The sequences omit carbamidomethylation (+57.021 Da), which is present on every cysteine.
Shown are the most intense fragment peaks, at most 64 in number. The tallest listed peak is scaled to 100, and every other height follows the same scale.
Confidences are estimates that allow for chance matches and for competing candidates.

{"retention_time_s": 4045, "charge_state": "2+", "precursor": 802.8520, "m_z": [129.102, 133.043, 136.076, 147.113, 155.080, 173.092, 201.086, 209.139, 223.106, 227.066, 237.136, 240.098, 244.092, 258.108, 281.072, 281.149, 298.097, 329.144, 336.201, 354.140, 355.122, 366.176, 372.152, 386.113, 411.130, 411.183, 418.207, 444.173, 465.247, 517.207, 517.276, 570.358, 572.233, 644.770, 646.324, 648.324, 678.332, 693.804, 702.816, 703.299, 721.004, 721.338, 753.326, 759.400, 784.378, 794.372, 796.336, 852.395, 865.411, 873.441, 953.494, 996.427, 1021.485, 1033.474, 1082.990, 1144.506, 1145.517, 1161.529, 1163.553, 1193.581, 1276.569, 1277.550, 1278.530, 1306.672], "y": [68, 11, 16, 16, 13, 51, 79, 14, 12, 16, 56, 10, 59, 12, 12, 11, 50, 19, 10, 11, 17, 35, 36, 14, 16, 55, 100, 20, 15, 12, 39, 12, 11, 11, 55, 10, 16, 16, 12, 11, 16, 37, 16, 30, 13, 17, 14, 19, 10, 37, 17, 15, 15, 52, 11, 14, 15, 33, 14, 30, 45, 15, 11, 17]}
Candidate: AEQDQCNLEVHVY
Match probability: 99%
Mods: only the fixed ones | Chemical formula: C67H101N19O25S | Calculated monoisotopic mass: 1603.6937 Da | Error: -2.6 ppm | Share of listed intensity explained: 59% | Cleavages seen: 10 of 12 | Source protein: Periodic tryptophan protein 1 homolog (PWP1, Q13610) | Location: 157-169 | Species: Homo sapiens
Fragment matches: 133.043 = imm C(cam), 136.076 = imm Y, 173.092 = a2, 201.086 = b2, 209.139 = internal-VH-CO, 237.136 = internal-VH, 240.098 = internal-EQ-H2O, 244.092 = internal-QD, 258.108 = internal-EQ, 281.149 = y2, 329.144 = b3, 336.201 = internal-VHV, 366.176 = internal-EVH, 372.152 = internal-QDQ, 418.207 = y3, 444.173 = b4, 465.247 = internal-EVHV, 517.207 = internal-CNLE, 517.276 = y4, 572.233 = b5, 646.324 = y5, 693.804 = y11-H2O^2, 702.816 = y11^2, 703.299 = b12-H2O^2, 759.400 = y6, 873.441 = y7, 1033.474 = y8, 1144.506 = y9-NH3, 1145.517 = y9-NH3 13C, 1161.529 = y9, 1276.569 = y10

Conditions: Organism of origin: Homo sapiens. Conditions of this sample: strain: K562; treatment: none (nuclear proteome); extract: nuclear extract, FASP digest; method: label-free, SAX fractionation; fraction: SAX pH 5. Fragmentation: HCD.